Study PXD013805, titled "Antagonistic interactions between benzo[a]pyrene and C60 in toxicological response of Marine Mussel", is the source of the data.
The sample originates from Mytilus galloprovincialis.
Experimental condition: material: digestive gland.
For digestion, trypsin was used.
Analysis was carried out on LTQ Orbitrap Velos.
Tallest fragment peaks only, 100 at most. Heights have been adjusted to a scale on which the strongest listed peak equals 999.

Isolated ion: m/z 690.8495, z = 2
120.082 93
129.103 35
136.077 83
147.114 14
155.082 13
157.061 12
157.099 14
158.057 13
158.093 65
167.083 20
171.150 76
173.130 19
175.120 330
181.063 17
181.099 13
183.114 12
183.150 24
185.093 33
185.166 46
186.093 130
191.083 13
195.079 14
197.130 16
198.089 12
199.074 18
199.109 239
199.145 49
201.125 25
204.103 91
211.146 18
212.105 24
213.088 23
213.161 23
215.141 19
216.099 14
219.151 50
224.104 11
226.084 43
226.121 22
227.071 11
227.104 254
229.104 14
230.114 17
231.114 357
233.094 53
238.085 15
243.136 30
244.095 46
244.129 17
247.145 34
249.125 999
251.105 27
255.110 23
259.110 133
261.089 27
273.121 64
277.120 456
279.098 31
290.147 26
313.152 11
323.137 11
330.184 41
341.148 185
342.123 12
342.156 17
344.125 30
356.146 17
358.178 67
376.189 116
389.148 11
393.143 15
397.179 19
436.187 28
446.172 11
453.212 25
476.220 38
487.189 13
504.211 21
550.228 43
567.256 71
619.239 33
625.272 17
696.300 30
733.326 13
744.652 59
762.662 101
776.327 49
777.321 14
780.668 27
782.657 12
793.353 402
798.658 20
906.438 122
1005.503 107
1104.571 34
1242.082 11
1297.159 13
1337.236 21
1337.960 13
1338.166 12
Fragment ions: 120.08 = F immonium | 136.08 = Y immonium | 158.09 = y1-NH3 | 171.15 = internal-VV-CO | 175.12 = y1 | 183.15 = internal-IP-CO | 185.17 = internal-VI-CO | 199.11 = internal-PE-CO | 199.15 = internal-VV | 211.15 = internal-IP | 213.16 = internal-VI | 216.10 = internal-EN-CO | 219.15 = internal-FV-CO | 226.08 = internal-EN-H2O | 227.10 = internal-PE | 244.10 = internal-EN | 247.15 = internal-FV | 249.13 = a2 | 251.11 = internal-YD-CO | 259.11 = b2-H2O | 273.12 = y2-NH3 | 277.12 = b2 | 279.10 = internal-YD | 290.15 = y2 | 323.14 = internal-PEN-H2O | 341.15 = internal-PEN | 358.18 = b3-H2O | 376.19 = b3 | 393.14 = internal-NYD | 397.18 = y6(2+) | 436.19 = y3-NH3 | 453.21 = y3 | 504.21 = internal-PENY | 550.23 = y4-NH3 | 567.26 = y4 | 619.24 = internal-PENYD | 696.30 = y5 | 776.33 = y6-NH3 | 793.35 = y6 | 906.44 = y7 | 1005.50 = y8 | 1104.57 = y9
Proposed sequence: EFVVIPENYDR
P(correct): 0.99
Elemental formula: C63H93N15O20
Calculated mass: 1379.6721 Da
Intensity explained: 73%
Bonds covered: 9 of 10
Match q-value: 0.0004
Protein: glucose-6-phosphate 1-epimerase (MGAL_10B009087, A0A8B6ES54)
Residues: 190-200
Organism: Mytilus galloprovincialis
Precursor neutral mass: 1379.684 Da